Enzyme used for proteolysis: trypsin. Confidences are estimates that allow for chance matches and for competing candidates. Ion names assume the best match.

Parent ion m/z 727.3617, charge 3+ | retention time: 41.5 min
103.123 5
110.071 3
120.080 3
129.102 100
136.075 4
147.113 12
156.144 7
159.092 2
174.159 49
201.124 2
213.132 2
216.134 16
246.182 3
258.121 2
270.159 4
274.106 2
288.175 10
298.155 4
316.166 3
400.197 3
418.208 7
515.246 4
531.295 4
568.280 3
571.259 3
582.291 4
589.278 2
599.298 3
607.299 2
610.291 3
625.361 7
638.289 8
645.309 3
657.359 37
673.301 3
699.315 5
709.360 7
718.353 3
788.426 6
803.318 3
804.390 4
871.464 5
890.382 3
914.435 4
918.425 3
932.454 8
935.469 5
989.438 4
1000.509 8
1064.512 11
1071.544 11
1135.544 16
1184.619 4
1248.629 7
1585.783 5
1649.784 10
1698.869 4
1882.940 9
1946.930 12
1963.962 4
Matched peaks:
y1	147.113
y2	246.182
y5	625.361
y6	788.426
y7	935.469
y8	1064.512
y9	1135.544
y9++	568.280
y10	1248.629
y14	1649.784
b2	216.134
b3	418.208
b4	531.295
b7	804.390
b8	932.454
y1-H2O	129.102
y7-CH4SO	871.464
y8-CH4SO	1000.509
y9-CH4SO	1071.544
y14-CH4SO	1585.783
y15-CH4SO	1698.869
y16-H2O	1946.930
b3-H2O	400.197
b8-H2O	914.435
SGE internal	274.106
imm H	110.071
imm Y	136.075
imm W	159.092
Possible sequences: {"SKW(+15.99)LSGEQLAEM(+15.99)YHELVK": "highly likely"}
Modifications: oxidation on W3 and oxidation on M12
Molecular formula: C97H150N24O31S
Bonds covered: 12 of 17
Order taken from the database: S1-K2, S5-E7, H14-L16